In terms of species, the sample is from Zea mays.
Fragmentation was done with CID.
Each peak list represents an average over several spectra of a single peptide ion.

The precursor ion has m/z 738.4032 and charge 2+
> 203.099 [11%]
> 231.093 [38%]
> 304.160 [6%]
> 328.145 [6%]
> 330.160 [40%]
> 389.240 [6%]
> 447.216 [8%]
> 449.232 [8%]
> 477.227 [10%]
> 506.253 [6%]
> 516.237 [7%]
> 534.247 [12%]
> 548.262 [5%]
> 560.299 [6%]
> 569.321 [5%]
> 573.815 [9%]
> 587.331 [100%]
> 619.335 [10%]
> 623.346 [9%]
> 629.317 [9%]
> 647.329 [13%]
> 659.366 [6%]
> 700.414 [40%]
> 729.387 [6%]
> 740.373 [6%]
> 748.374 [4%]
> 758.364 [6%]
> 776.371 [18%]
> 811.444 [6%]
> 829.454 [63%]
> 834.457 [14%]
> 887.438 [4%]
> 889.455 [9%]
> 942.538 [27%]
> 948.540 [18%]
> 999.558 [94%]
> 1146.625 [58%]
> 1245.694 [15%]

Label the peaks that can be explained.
[(203.099, "a2"), (231.093, "b2"), (304.160, "int. VFG"), (328.145, "int. PTE"), (330.160, "b3"), (447.216, "int. FGLE"), (449.232, "a4"), (477.227, "b4"), (506.253, "a5"), (516.237, "b5-H2O"), (534.247, "b5"), (569.321, "y5-H2O"), (573.815, "y10 2+"), (587.331, "y5"), (619.335, "a6"), (623.346, "y11 2+"), (629.317, "b6-H2O"), (647.329, "b6"), (700.414, "y6"), (729.387, "prec-H2O 2+"), (748.374, "a7"), (758.364, "b7-H2O"), (776.371, "b7"), (811.444, "y7-H2O"), (829.454, "y7"), (889.455, "b8"), (942.538, "y8"), (999.558, "y9"), (1146.625, "y10"), (1245.694, "y11")]

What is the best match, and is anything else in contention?
TEVFGLEIPTEIK
Reliability: 0.99